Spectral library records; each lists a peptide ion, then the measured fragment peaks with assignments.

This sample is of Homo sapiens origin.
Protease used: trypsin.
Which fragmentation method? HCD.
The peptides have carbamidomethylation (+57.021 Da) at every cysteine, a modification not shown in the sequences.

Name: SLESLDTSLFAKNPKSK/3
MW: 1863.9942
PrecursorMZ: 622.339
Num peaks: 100
101.071 64
102.055 183 immonium E
104.053 58
105.034 24
110.071 255
115.087 65
120.081 229 immonium F
129.102 367 y(1)-H2O
130.065 102
130.086 46 y(1)-NH3
134.993 38
135.122 343
136.075 189
136.106 56
147.112 90 y(1)
153.133 112
157.134 52
159.076 41
159.091 44
165.077 70
171.112 25
173.128 999 a(2)
175.119 41
176.082 42
185.092 50
185.128 39
187.071 43
187.144 80
199.071 37
201.123 448 b(2)
203.102 43
204.134 25
215.138 98
217.082 54
226.155 57
228.133 111
229.118 41
231.097 46
234.144 91 y(2)
237.122 151
243.133 59
250.186 62
252.108 96
299.171 48
324.145 24
330.167 53 b(3)
334.167 54
362.160 219
364.228 104
366.201 52
399.185 40 b(4)-H2O
399.235 78
455.336 39
459.292 90 y(4)
482.218 60
501.293 93
509.754 38
518.306 45
522.227 81
546.302 221
565.332 47
571.809 47
573.332 44 y(5)
595.304 42
610.852 76 y(11)++
614.341 61
620.701 54
632.327 174
634.333 39
668.370 87 y(12)++
668.860 45
696.357 44
711.870 24
712.366 38
724.907 57 y(13)++
725.409 66 y(13)++ isotope
730.384 90
731.394 244
747.384 72
759.433 57
763.406 40
768.425 216 y(14)++
772.472 70 y(7)
782.900 84
783.412 77
787.410 98
799.464 82
818.424 103
823.940 114 y(15)-H2O++
824.433 130 y(15)-NH3++
832.945 352 y(15)++
844.472 74
916.449 136
919.537 71 y(8)
920.527 47
945.521 42
973.466 24
999.489 67
1017.499 102
1130.574 41
How sure: 0.99

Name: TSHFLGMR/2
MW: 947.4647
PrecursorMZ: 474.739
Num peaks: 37
110.072 461 immonium H
111.517 42
111.523 19
112.087 24 immonium R-NH3
120.081 68 immonium F
129.102 193
130.086 109
136.076 60
147.113 61
158.092 49 y(1)-NH3
161.093 22 a(2)
166.481 22
169.098 32
171.148 39
173.091 37
175.119 296 y(1)
180.078 23
201.086 27
215.138 30
218.104 34
220.118 32
225.098 52 internal SH
246.099 47
257.139 152 internal HF-CO
285.134 200 internal HF
290.125 32
308.134 124 b(3)-H2O
326.145 125 b(3)
346.153 60 y(3)-NH3
363.180 209 y(3)
380.699 327 y(6)++
420.285 28
456.721 35
464.954 61
623.333 999 y(5)
637.295 41
760.391 167 y(6)
How sure: 0.95

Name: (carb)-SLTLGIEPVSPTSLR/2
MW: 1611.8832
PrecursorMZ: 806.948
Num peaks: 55
120.080 203
126.053 26
129.101 200
133.042 30
135.764 22
136.075 220
154.961 25
158.091 39 y(1)-NH3
159.090 56
162.812 24
166.060 75
169.132 38 internal PV-CO
171.110 27 internal LG
173.127 56 internal SL-CO
175.118 93 y(1)
186.121 29
187.143 36 internal LT-CO
197.127 34 internal PV
199.106 54 internal PT
201.122 88 internal SL
213.084 41
215.138 62 internal LT
223.107 32
226.117 79 b(2)-H2O
227.101 178 internal EP
244.127 70 b(2)
267.506 34
284.159 71 internal PVS
306.735 33
326.171 63 internal EPV
327.164 564 b(3)-H2O
337.185 54
345.174 241 b(3)
440.245 204 b(4)-H2O
458.264 51 b(4)
497.261 44
515.280 207 b(5)
532.320 53
562.282 41
573.334 52 y(5)
660.366 72 y(6)
677.314 41
754.658 49
759.423 62 y(7)
852.405 53
856.483 999 y(8)
967.506 75 y(9)-H2O
985.527 495 y(9)
1061.520 53
1085.577 166
1098.614 74 y(10)
1155.632 633 y(11)
1174.665 55
1175.680 60
1424.442 54
How sure: 0.99

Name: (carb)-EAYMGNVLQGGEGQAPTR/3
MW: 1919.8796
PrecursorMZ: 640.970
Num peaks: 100
101.071 213 immonium Q
102.055 75 immonium E
120.081 68
129.102 111
136.076 423 immonium Y
143.118 84
147.059 95
147.113 168
173.092 73
175.119 253 y(1)
185.165 221
186.088 107
187.072 65
187.144 214
201.088 59
201.124 68
210.025 93
213.160 128
215.139 258
237.124 93
242.150 124
243.134 58
244.093 54 b(2)
271.141 99 internal GNV
272.172 437
284.197 57
290.114 54
312.192 158
337.150 56
346.117 69
346.142 74
347.133 63
360.193 90
364.150 63
373.220 369 y(3)
379.144 132
401.183 64
441.234 147
444.257 292 y(4)
445.185 59
455.683 52
491.740 158 y(10)-H2O++
507.235 68
509.185 59
520.187 68 b(4)-H2O
525.271 77
525.740 90
527.284 86
534.251 347
545.765 55
546.266 69
555.263 51
555.761 74
559.320 128
572.316 59 y(5)
578.272 92
584.775 92
608.251 76
612.309 51 y(6)-NH3
629.338 474 y(6)
631.841 75
632.310 97
635.283 56
683.318 61
691.357 116
709.264 141 b(6)
719.351 256
734.363 75
734.864 85
748.371 77
758.381 161 y(7)
762.394 166
770.356 131
780.336 54 a(7)
790.320 211 b(7)-H2O
792.306 97
808.331 391 b(7)
812.377 60
815.402 210 y(8)
822.415 57
833.432 168
841.392 241
847.408 97
851.464 222
861.452 70
872.424 999 y(9)
904.427 399
904.500 95
910.364 63
921.413 77 b(8)
965.458 79
970.432 204
983.456 160 y(10)-NH3
984.458 163 y(10)-NH3 isotope
992.519 61
1000.482 489 y(10)
1067.494 484
1081.532 77
1114.564 53
1168.541 136
How sure: 0.99

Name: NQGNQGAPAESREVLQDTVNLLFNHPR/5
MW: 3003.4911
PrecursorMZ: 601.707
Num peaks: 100
120.081 37 immonium F
132.077 35
141.102 60 internal AP-CO
169.097 69 internal AP
175.119 39 y(1)
200.139 40
214.119 37 internal VN
226.083 48 b(2)-NH3
243.109 117 b(2)
257.623 222
263.107 79
271.620 424
272.172 285 y(2)
283.103 53 b(3)-NH3
291.617 59
298.141 61 internal PAE
300.131 572 b(3)
335.650 48
385.197 47
392.217 72 y(6)++
397.148 31 b(4)-NH3
409.231 94 y(3)
411.162 33
414.174 125 b(4)
431.200 247
441.738 49
448.760 39 y(7)++
502.291 41
502.793 46
505.776 175 y(8)++
523.275 196 y(4)
525.206 35 b(5)-NH3
531.150 38
542.228 61 b(5)
548.173 82
555.317 36 y(9)++
555.818 38 y(9)++ isotope
563.281 170
565.203 130
580.308 74
580.556 83
581.243 48 b(6)-H2O
582.229 306 b(6)-NH3
584.561 213
584.811 557
585.061 332
591.806 31
599.254 461 b(6)
604.800 288
606.320 33
613.805 236
619.213 42
635.254 38
636.237 94
640.331 34
653.260 195 b(7)-NH3
654.255 37
654.334 82
654.836 87 y(11)-NH3++
663.345 94 y(11)++
663.846 96 y(11)++ isotope
670.346 657 y(5)
680.371 56
711.353 52
711.851 80
720.360 279
723.046 51 y(18)+++
723.381 119 y(18)+++ isotope
727.378 33 y(12)++
741.378 48
746.730 69 y(19)+++
747.060 113 y(19)+++ isotope
758.433 31
762.907 34
768.399 67
768.889 35
769.388 122
773.406 174
776.902 209
779.080 563 y(20)+++
779.412 999 y(20)+++ isotope
783.428 443 y(6)
793.421 51
833.947 36
882.469 131
896.510 141 y(7)
898.503 37
913.477 34
993.529 42 y(8)-NH3
1010.550 461 y(8)
1021.524 43
1028.516 31
1032.526 52
1109.636 60 y(9)
1110.625 62
1120.089 42
1125.556 71
1208.599 33
1226.603 55
1325.682 70 y(11)
How sure: 0.99